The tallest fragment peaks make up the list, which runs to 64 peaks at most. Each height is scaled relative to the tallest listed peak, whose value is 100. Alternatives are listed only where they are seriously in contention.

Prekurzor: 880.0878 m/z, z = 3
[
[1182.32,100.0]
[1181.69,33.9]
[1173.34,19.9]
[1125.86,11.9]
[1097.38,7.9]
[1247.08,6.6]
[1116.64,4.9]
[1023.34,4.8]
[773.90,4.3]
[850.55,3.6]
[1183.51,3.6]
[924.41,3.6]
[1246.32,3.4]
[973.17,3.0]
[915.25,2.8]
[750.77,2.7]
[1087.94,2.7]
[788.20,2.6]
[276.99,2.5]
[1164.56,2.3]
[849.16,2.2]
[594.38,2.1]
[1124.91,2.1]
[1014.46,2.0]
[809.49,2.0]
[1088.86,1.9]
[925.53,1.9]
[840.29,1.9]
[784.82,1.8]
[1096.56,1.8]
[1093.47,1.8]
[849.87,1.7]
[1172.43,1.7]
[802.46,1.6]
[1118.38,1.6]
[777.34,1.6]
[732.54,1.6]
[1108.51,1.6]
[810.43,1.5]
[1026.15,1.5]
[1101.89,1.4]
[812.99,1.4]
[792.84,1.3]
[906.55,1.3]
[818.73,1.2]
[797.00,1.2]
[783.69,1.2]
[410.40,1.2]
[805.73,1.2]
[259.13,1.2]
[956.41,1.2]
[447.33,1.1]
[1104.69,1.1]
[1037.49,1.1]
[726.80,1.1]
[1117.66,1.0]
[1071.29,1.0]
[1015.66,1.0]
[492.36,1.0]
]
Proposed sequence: NASC(+57.02)TTNC(+57.02)LAPLAKVINDTFGIEE 90%
Molecular formula: C111H180N30O40S2 | Calculated mass: 2637.2415 Da | Mass error: +0.0 ppm | Backbone bonds with an ion: 7 of 23 | Cleavage: one end was not made by the enzyme
Peak labels: y2 = 276.99, y5 = 594.38, y14^2 = 773.90, b16-H2O^2 = 849.16, b17^2 = 915.25, y8 = 924.41, y8 13C = 925.53, b19^2 = 1023.34, b21^2 = 1124.91, b11-NH3 or b22-NH3^2 = 1173.34, b22^2 = 1181.69, b23^2 = 1246.32

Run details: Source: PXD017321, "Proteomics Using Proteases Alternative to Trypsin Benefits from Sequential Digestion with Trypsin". Source organism: Schizosaccharomyces pombe OY26. Sample details: strain: oy26; material: whole cell lysate; extract: in-gel digest with GluC. Digest: Glu-C. Precursors were fragmented using CID; instrument: LTQ Orbitrap Elite. Expect fragment mass errors of up to 0.5 m/z.